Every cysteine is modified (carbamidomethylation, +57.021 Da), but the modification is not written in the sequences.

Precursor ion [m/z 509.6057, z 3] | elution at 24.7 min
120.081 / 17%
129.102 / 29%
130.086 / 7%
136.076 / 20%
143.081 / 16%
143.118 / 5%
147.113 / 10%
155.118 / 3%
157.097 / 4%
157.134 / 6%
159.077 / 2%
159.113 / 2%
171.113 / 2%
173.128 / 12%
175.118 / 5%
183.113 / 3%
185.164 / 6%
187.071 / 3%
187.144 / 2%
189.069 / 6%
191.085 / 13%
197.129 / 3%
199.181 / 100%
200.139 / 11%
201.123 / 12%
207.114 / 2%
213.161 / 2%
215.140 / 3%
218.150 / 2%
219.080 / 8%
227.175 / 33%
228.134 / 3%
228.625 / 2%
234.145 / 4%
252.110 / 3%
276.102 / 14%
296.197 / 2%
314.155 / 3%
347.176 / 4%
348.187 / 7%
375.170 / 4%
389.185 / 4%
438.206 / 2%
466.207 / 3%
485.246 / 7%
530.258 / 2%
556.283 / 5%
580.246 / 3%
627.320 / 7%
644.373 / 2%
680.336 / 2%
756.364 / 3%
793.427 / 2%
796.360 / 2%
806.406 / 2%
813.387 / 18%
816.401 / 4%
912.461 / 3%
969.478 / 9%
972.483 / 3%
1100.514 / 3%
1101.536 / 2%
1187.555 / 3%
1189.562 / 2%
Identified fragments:
147.11	y1
234.15	y2
348.19	y3
485.25	y4
556.28	y5
627.32	y6
756.36	y7
813.39	y8
912.46	y9
969.48	y10
1100.51	y11
1187.56	y12
227.18	b2
129.10	y1-H2O
130.09	y1-NH3
796.36	y8-NH3
199.18	a2
143.08	int AA
157.10	int GV
159.08	int GE-CO
173.13	int IS-CO
183.11	int IS-H2O
187.07	int GE
189.07	int MG
191.09	int SM-CO
201.12	int IS
219.08	int SM
252.11	int HN
276.10	int SMG
375.17	int SMGV
389.19	int ISMG
Best match: IIISMGVGEAAHNSK
Confidence: very strong
PTMs: none
Explained intensity: 72%
Backbone bonds with an ion: 13 of 14

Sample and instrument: Enzyme used for proteolysis: trypsin. Fragment spectra were generated by HCD and measured on Q Exactive HF.